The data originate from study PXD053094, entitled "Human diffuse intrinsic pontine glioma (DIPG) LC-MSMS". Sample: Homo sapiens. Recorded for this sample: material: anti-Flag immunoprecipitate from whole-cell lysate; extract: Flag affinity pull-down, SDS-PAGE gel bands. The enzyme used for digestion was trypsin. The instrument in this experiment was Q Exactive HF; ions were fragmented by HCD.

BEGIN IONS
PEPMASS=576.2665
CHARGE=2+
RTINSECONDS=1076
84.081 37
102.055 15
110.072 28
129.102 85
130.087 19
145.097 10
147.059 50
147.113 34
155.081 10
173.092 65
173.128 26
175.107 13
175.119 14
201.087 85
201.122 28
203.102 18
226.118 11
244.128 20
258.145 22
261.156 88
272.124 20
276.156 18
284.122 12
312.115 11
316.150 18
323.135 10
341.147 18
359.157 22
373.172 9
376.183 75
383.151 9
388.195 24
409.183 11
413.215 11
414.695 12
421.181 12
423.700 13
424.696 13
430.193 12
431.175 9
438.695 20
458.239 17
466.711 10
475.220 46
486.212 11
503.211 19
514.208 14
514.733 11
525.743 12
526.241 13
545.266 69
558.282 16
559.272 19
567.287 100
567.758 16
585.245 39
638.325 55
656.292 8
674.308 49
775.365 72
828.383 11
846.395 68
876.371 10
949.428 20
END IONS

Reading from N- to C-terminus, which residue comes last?
K, lysine.

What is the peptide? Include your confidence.
1. TTC(+71.04)HAPGHEK [0.99]

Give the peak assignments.
567.287	y5
129.102	y1-H2O
638.325	y6
475.220	y8 2+
585.245	b5
84.081	immonium K-NH3
147.113	y1
110.072	immonium H
388.195	y7 2+
258.145	y2-H2O
949.428	y8
438.695	b8 2+
503.211	b9 2+
130.087	y1-NH3
203.102	b2
276.156	y2
567.758	p-NH3 2+
102.055	immonium E
514.208	b4
175.107	a2
526.241	y9 2+ 13C
284.122	b5-H2O 2+
421.181	int. PGHE
525.743	y9 2+
413.215	y3
226.118	int. APG
486.212	a4
466.711	y8-NH3 2+
876.371	b8
383.151	int. C(+71.04)HA

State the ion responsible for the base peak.
For m/z 567.287, the assignment is y5: the last 5 residues (PGHEK), charge 1+.

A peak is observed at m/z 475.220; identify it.
That peak, m/z 475.220, is y8 2+: the last 8 residues (CHAPGHEK), charge 2+.

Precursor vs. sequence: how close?
The mass error is -0.4 ppm, as the calculated m/z is 576.2667.